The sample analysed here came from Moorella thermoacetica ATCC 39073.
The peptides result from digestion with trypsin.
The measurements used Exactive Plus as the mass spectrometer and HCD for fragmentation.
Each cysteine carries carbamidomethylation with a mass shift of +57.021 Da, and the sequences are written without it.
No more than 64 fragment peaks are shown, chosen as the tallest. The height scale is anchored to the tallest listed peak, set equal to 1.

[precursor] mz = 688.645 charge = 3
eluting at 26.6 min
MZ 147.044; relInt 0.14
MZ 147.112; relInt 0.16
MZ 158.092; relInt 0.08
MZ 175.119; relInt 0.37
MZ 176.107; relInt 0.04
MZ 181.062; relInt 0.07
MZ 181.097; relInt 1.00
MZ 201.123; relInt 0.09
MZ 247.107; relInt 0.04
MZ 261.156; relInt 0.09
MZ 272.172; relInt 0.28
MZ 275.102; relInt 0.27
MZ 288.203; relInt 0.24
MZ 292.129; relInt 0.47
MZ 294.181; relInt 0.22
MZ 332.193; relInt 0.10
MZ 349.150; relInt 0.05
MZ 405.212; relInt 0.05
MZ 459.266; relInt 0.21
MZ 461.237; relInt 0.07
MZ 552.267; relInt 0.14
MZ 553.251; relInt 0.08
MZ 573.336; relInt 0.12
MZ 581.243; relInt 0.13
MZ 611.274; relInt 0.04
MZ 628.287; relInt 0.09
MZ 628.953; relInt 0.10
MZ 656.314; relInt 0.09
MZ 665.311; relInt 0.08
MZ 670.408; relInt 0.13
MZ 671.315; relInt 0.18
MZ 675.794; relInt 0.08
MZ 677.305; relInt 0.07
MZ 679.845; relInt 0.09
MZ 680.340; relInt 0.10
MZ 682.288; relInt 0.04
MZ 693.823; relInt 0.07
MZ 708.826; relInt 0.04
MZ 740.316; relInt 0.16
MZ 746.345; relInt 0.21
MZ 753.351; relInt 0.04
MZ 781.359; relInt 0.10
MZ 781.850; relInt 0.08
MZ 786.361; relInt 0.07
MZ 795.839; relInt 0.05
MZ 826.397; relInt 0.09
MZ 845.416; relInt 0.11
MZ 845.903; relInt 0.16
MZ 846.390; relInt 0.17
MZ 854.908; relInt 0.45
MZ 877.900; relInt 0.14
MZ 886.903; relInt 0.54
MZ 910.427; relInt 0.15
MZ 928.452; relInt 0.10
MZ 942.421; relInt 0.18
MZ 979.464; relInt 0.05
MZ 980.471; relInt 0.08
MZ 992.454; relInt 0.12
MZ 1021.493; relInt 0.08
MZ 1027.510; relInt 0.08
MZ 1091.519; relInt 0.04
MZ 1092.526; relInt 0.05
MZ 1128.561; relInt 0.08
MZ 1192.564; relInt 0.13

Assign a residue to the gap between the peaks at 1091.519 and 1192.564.
Gap 101.045: threonine (T), residue mass 101.048.

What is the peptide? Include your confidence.
1. YQGGSNAGHTVM(ox)VGHEEFK, probability 99%

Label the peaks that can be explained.
y1 147.112 | b2-NH3 275.102 | b2 292.129 | y2 294.181 | b3 349.150 | y3-H2O 405.212 | y4 552.267 | y11-H2O++ 656.314 | y11++ 665.311 | y5-H2O 671.315 | y12++ 693.823 | y6 746.345 | y14++ 786.361 | y7 845.416 | y17-CH4SO++ 854.908 | y17-H2O++ 877.900 | y17++ 886.903 | y8-CH4SO 928.452 | y18-NH3++ 942.421 | y8 992.454 | y9 1091.519 | y9 M+1 1092.526 | y10-CH4SO 1128.561 | y10 1192.564

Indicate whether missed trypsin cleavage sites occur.
No missed cleavages.